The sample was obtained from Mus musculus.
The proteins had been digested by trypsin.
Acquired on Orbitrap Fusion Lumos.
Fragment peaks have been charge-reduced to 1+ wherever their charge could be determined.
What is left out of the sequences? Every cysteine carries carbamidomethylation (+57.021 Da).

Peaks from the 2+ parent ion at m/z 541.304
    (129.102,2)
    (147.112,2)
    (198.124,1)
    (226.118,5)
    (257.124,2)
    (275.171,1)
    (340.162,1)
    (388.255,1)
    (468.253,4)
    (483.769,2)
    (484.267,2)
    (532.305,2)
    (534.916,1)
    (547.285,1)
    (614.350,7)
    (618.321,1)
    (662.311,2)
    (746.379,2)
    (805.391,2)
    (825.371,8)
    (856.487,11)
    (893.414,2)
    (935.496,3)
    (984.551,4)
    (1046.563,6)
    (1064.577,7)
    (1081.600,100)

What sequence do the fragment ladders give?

Charge 2+ and m/z 541.304 put the neutral mass of the precursor at 1080.593 Da.

Take water plus a proton (19.018) as the start and read the y series from the C-terminus:
y1 147.112: +128.094 = K
y2 275.171: +128.059 = Q
y3 388.255: +113.084 = L/I
y5 614.350: +226.095 = a gap that could be E + P
y7 856.487: +242.137 = a gap that could be E + L/I, or K + N
y8 984.551: +128.064 = Q
Delta (MH+ - last y): 97.05 = P

b ladder from the N-terminus, baseline proton = 1.007:
b2 226.118: +225.111 = a gap that could be P + Q
b3 340.162: +114.044 = N
b4 468.253: +128.091 = K
b? 935.496: +467.243 = a gap, not read here
Subtracting water and the last b ion from MH+: 128.09 = K

Partial sequence: PQNK[226.095]LQK. L is written for L/I.

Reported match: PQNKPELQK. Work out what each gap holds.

226.095 Da is PE, whose residues add up to 226.095.
The whole peptide comes to 1080.593 Da, against 1080.593 measured.

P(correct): 99%
Peak labels: {"y1-H2O": 129.102, "y1": 147.112, "a2": 198.124, "b2": 226.118, "y2": 275.171, "b3": 340.162, "y3": 388.255, "b4": 468.253, "y8-H2O 2+": 483.769, "y8-NH3 2+": 484.267, "y5": 614.350, "y7": 856.487, "b8": 935.496, "y8": 984.551, "precursor": 1081.600}